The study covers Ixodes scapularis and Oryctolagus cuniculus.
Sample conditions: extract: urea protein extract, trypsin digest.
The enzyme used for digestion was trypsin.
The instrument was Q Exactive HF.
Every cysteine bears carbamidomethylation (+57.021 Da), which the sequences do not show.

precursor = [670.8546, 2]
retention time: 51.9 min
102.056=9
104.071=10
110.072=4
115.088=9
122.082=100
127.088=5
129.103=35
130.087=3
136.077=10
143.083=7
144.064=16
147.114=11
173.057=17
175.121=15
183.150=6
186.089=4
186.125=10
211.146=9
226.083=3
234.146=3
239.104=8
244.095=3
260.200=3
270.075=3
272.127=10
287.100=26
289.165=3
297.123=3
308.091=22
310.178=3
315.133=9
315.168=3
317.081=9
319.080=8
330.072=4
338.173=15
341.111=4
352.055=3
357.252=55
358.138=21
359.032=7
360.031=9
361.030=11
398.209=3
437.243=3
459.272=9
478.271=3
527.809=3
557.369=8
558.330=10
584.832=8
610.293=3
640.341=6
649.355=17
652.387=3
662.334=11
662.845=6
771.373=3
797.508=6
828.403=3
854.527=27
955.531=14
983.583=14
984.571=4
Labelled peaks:
y1 175.12
y2 289.17
y4 459.27
y7 797.51
y8 854.53
y9 983.58
y10²⁺ 527.81
y11²⁺ 584.83
b1 173.06
b2 287.10
b3 358.14
y6-NH3 652.39
b2-NH3 270.08
b3-NH3 341.11
internal NAE-H2O 297.12
internal NAE 315.13
internal EGK 315.17
Imm-E 102.06
Proposed sequence: (+43.01)-ENAEGKPLGINR
ID confidence: good, 90%
Other candidates: none
PTMs: carbamylation on the N-terminus; Elemental formula: C55H93N19O20; Calculated mass: 1339.6844 Da; Share of listed intensity explained: 27%; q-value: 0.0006; Order not fixed by the main ion series: K6-L8, G9-I10